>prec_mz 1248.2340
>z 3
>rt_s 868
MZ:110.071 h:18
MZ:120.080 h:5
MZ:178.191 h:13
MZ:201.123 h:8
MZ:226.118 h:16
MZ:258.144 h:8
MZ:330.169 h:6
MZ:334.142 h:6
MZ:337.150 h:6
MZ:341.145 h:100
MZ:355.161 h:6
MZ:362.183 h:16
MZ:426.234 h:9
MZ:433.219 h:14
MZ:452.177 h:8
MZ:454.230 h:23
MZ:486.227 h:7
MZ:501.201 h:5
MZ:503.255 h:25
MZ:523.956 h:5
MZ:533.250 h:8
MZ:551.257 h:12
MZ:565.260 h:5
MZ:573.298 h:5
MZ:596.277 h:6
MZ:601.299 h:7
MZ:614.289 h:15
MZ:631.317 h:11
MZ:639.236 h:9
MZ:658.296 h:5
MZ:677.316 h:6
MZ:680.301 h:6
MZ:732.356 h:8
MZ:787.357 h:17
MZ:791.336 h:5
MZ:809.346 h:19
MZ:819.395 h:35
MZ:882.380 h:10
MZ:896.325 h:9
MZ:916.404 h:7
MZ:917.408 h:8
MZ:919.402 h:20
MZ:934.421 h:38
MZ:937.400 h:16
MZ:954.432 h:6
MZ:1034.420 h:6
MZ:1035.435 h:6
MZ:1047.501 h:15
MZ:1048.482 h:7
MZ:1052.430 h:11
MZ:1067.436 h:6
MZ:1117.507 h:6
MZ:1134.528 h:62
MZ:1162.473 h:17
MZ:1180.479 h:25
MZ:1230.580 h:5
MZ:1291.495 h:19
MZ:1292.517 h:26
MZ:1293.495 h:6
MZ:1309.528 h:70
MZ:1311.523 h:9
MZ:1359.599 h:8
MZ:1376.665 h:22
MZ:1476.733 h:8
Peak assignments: y4 503.26; y5 +Q 631.32; y6 +T 732.36; y7 +S 819.40; y8 +D 934.42; y9 +L 1047.50; y10 +S 1134.53; y12 +EL 1376.67; b5 551.26; b6 +E 680.30; b7 +E 809.35; b8 +Q 937.40; b9 +D 1052.43; b10 +Q 1180.48; b11 +E 1309.53; y2-NH3 258.14; y4-NH3 486.23; y5-NH3 614.29; y8-H2O 916.40; y8-NH3 917.41; y10-NH3 1117.51; y11-NH3 1230.58; b5-H2O 533.25; b7-H2O 791.34; b8-H2O 919.40; b9-H2O 1034.42; b10-H2O 1162.47; b11-H2O 1291.50; b11-NH3 1292.52; TV internal 201.12; PQ internal 226.12; FAD internal 334.14; QEP-H2O internal 337.15; PQD internal 341.15; QEP internal 355.16; PQDL internal 454.23; PQDLF internal 601.30; imm. H 110.07; imm. F 120.08
Best match: ENGIHEEQDQEPQDLFADATVELSLDSTQNNQK (90%)
Modified residues: none
Formula: C155H240N44O64
Intensity explained: 78%
Cleavages seen: 15 of 32
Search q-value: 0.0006
Precursor neutral mass: 3741.680 Da
Order not fixed by the main ion series: E1-H5, P12-V21, E22-L23, N30-K33

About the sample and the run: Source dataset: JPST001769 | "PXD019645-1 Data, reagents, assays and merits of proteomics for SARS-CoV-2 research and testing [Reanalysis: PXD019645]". The proteins were cleaved with trypsin. Data were collected on Orbitrap Fusion Lumos.